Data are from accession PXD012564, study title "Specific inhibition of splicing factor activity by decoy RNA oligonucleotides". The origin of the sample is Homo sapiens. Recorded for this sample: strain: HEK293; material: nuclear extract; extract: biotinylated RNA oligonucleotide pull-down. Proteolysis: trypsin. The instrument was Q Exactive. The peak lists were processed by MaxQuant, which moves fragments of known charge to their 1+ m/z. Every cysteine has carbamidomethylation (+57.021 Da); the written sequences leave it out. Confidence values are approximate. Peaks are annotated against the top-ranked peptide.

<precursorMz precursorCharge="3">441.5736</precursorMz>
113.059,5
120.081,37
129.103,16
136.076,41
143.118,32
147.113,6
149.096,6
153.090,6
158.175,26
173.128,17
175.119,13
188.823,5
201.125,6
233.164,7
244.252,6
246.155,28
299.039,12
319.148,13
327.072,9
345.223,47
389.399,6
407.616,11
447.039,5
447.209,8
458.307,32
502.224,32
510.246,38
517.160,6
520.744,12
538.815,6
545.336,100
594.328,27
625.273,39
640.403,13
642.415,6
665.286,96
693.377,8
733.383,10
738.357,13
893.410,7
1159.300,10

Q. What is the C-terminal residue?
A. Arginine (R)

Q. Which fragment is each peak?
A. {"175.119": "y1", "246.155": "y2", "345.223": "y3", "458.307": "y4", "545.336": "y5", "502.224": "b4", "665.286": "b5", "136.076": "imm(Y)"}

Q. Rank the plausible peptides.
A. TRDEYLSLVAR (prob. 99%)

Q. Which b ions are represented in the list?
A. b4 and b5.

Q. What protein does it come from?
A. Mediator of RNA polymerase II transcription subunit 15 (MED15, Q96RN5), residues 51 to 61.

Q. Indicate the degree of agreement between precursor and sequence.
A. The error is 0.0 ppm, given a calculated m/z of 441.5736.